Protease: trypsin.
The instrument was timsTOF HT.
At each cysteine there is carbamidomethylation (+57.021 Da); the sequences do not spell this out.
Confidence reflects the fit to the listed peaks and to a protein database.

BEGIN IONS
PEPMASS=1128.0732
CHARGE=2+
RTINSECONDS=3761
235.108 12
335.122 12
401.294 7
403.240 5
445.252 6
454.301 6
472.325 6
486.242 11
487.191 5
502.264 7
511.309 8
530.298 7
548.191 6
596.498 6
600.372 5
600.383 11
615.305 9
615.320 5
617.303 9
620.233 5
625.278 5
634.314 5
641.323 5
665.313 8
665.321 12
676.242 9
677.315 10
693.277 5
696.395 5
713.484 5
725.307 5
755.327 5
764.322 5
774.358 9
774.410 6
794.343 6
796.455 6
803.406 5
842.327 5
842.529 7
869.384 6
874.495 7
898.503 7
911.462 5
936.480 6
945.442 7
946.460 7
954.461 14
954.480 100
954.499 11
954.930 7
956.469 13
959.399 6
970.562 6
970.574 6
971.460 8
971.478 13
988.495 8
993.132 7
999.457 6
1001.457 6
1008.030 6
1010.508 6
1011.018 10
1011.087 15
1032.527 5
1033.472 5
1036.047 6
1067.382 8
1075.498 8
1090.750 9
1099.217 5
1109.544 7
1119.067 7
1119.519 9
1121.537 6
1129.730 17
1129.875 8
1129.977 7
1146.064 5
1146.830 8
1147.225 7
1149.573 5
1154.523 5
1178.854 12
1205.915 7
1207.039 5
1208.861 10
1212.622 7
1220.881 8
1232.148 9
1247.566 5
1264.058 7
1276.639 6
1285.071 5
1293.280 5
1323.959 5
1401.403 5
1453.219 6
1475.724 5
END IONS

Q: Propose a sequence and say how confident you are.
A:
- YAIPGYNFNNMEQLQAIIR: 99%

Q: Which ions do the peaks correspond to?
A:
b2	235.108
y3	401.294
b4	445.252
y4	472.325
b5	502.264
y5	600.383
b6	665.321
y16^2	954.480
y8	970.562
y17^2	1011.018
p-18^2	1119.067
b10	1154.523